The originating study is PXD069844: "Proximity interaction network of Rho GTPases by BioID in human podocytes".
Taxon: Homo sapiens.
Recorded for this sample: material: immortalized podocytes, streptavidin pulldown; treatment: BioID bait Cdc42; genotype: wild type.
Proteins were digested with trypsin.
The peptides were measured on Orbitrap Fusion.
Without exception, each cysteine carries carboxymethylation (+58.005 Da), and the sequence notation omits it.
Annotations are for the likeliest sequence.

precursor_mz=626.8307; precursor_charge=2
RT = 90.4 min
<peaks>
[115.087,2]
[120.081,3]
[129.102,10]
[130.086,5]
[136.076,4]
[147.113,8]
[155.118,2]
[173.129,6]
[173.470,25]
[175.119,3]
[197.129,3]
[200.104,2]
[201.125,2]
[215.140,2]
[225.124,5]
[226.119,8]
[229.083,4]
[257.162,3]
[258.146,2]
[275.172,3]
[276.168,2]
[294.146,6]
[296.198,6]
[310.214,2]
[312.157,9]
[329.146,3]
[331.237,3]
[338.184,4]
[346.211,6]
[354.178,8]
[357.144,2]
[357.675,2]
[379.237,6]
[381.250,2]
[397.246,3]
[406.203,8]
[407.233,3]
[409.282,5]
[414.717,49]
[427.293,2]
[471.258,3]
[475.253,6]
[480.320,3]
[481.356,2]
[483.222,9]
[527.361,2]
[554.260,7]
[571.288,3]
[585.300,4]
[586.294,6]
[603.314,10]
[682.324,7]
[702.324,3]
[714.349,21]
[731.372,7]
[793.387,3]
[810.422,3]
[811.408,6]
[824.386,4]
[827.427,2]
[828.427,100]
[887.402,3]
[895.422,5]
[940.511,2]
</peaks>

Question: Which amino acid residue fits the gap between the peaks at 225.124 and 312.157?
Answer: Gap of 87.033 observed, consistent with residue mass 87.032 for serine (S).

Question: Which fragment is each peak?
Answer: {"y1": 147.113, "y2": 275.172, "y3": 346.211, "y4": 475.253, "y5": 603.314, "y6": 731.372, "y7": 828.427, "y7++": 414.717, "y8++": 471.258, "b2": 225.124, "b3": 312.157, "y1-H2O": 129.102, "y1-NH3": 130.086, "y2-H2O": 257.162, "y2-NH3": 258.146, "y5-H2O": 585.300, "y6-NH3": 714.349, "y6-NH3++": 357.675, "y7-H2O": 810.422, "y7-NH3": 811.408, "y7-NH3++": 406.203, "b3-H2O": 294.146, "b4-H2O": 407.233, "a2": 197.129, "int LS-CO": 173.129, "int AQ": 200.104, "int LS": 201.125, "int PQ": 226.119, "int QEA": 329.146, "int PQQ": 354.178, "int PQQE": 483.222, "int PQQEA": 554.260}

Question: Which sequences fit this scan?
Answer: [Gln->pyro-Glu]-QLSLPQQEAQK, 0.99

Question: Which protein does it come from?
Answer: AP-2 complex subunit alpha-1 (AP2A1, O95782), residues 881 to 891.